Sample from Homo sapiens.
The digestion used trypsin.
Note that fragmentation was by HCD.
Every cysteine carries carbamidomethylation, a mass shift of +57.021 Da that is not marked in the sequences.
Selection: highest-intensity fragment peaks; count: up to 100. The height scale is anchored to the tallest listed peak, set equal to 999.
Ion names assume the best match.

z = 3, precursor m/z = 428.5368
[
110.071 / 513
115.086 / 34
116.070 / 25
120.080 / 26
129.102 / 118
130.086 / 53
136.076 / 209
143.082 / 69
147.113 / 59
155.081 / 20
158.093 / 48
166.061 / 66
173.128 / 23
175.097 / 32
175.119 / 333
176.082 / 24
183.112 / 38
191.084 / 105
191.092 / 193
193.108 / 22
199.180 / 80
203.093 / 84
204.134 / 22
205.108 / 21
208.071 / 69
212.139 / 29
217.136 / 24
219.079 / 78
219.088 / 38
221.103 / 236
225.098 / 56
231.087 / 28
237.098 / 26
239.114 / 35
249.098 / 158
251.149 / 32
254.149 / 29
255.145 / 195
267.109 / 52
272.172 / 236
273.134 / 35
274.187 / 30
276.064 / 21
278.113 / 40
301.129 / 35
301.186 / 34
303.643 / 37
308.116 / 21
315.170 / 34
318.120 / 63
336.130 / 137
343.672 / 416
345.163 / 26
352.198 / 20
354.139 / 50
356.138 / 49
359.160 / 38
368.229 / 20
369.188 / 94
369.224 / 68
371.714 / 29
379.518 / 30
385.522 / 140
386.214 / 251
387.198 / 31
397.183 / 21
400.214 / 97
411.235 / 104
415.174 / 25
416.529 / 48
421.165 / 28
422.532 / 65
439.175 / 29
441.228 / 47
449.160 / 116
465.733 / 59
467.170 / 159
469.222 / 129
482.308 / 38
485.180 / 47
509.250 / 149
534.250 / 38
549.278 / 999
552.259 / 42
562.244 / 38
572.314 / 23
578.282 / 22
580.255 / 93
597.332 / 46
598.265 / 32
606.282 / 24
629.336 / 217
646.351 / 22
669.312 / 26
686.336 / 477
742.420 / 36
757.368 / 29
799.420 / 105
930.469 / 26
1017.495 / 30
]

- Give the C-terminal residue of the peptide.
  Arginine (R)

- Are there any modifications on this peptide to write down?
  Yes. To be listed: acetylation on the N-terminus.

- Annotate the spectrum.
  imm. H = 110.071, imm. Y = 136.076, y1-NH3 = 158.093, y1 = 175.119, int SM-CO = 191.084, int SM = 219.079, int HS = 225.098, a2 = 239.114, b2-H2O = 249.098, int IH = 251.149, y2-NH3 = 255.145, b2 = 267.109, y2 = 272.172, int HY-CO = 273.134, int YN = 278.113, int HY = 301.129, b3-H2O = 336.130, y5²⁺ = 343.672, b3 = 354.139, int HSM = 356.138, b6-H2O²⁺ = 359.160, y3-NH3 = 369.188, y9³⁺ = 385.522, y3 = 386.214, y6²⁺ = 400.214, int HYN = 415.174, p-H2O³⁺ = 422.532, y7²⁺ = 465.733, b4-H2O = 467.170, int HSMI = 469.222, b4 = 485.180, y8²⁺ = 509.250, y4 = 549.278, b5-H2O = 580.255, b5 = 598.265, y5-NH3 = 669.312, y5 = 686.336, y6 = 799.420, y7 = 930.469, y8 = 1017.495

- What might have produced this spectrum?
  (+42.01)-SHSMIHYNPR, 99%